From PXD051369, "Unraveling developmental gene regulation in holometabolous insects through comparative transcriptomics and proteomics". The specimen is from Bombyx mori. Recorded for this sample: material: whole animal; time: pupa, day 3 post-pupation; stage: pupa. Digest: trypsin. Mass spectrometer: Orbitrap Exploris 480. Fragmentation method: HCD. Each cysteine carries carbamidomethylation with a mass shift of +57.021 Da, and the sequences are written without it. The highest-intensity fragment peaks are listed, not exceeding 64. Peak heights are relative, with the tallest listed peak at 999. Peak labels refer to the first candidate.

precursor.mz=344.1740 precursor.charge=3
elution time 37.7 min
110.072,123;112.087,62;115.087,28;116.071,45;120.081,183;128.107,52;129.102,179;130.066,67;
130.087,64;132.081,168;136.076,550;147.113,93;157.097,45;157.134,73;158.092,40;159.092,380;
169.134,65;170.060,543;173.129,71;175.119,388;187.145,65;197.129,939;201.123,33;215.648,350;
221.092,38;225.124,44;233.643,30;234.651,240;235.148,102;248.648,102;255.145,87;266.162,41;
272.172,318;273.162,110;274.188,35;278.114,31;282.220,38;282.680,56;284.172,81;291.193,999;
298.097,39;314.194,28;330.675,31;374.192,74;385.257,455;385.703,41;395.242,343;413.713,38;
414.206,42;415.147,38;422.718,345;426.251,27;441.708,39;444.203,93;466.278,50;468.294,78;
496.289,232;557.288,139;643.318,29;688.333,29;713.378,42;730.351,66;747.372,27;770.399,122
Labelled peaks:
175.119  y1
159.092  imm W
215.648  y3^2
422.718  y7^2
273.162  y4^2
374.192  y6^2
730.351  y6-17
112.087  imm R-17
414.206  y7-17^2
158.092  y1-17
413.713  y7-18^2
415.147  int. PSDD
330.675  y5^2
643.318  y5-17
314.194  y2-17
747.372  y6
Assignment: WPSDDVRR (99%)
PTMs: none
Chemical formula: C44H67N15O14
Monoisotopic mass: 1029.4992 Da
Bond coverage: 6 of 7
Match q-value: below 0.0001
Measured neutral mass: 1029.500 Da